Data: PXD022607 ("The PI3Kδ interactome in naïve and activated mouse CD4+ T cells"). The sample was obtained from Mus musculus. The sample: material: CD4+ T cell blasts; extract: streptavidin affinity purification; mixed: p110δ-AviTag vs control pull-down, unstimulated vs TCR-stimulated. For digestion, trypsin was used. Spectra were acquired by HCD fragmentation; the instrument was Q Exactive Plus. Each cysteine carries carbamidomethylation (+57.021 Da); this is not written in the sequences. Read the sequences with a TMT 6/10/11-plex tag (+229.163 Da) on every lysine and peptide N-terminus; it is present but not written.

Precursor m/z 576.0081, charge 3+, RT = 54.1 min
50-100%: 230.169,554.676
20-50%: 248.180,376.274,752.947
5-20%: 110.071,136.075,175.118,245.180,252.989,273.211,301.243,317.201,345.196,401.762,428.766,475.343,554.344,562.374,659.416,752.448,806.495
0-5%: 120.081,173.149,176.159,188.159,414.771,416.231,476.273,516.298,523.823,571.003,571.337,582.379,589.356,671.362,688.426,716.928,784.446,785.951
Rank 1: DAM[Oxidation]KPFSVK
Confidence: 0.99
Alternative assignments: n/a
Modified residues: oxidation on M3
Elemental formula: C70[13C]12H135N14[15N]3O20S
Theoretical neutral mass: 1725.0104 Da
Error: -4.6 ppm
Matched intensity: 56%
Bond coverage: 7 of 8
Order not fixed by the main ion series: P5-F6
Ions assigned: precursor-64^3 (554.676); whole tag (230.169); y_1 (376.274); y_5 (806.495); y_2 (475.343); b_1 (345.196); a_1 (317.201); y_3 (562.374); F immonium (120.081); b_2 (416.231); y_6^2 (582.379)